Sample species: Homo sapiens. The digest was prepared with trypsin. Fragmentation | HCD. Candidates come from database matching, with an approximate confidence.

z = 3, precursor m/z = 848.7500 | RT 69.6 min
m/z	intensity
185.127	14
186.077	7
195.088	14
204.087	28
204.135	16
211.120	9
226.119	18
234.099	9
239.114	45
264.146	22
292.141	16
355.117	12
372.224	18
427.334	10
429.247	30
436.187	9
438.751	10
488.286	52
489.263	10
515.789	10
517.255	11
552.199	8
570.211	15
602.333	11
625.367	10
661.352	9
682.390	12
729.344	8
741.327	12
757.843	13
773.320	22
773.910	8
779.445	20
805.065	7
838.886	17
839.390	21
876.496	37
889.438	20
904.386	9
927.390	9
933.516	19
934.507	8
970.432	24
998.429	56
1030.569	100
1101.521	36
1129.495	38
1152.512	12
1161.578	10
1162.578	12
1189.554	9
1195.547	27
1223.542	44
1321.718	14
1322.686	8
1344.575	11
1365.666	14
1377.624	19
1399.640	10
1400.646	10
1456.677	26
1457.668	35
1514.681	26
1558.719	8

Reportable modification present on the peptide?
No modification to report.

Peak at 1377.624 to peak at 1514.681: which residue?
Observed 137.057, residue mass 137.059, matched to histidine (H).

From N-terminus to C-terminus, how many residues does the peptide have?
A total of 29 residues.

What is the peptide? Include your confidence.
GDRGENGSPGAPGAPGHPGPPGPVGPAGK - 99%

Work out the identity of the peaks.
internal-GH at 195.09; y2 at 204.14; internal-PGA at 226.12; internal-PGH at 292.14; y4 at 372.22; y5 at 429.25; y10^2+ at 438.75; y12^2+ at 515.79; internal-PGAPGH at 517.26; y7 at 625.37; y15^2+ at 661.35; y8 at 682.39; b17^2+ at 757.84; b8 at 773.32; y18^2+ at 773.91; y9 at 779.45; y10 at 876.50; b10 at 927.39; y11 at 933.52; a11 at 970.43; b11 at 998.43; y12 at 1030.57; b13 at 1152.51; a14 at 1195.55; b14 at 1223.54; y15 at 1321.72; b16 at 1377.62; b17 at 1514.68

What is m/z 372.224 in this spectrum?
m/z 372.224 is assigned as y4, that is, the last 4 residues (PAGK), charge 1+.

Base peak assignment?
mz=1030.569; ion=y12; description=the last 12 residues (PGPPGPVGPAGK), charge 1+

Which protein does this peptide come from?
Collagen alpha-1(III) chain (COL3A1, P02461), residues 1032 to 1060.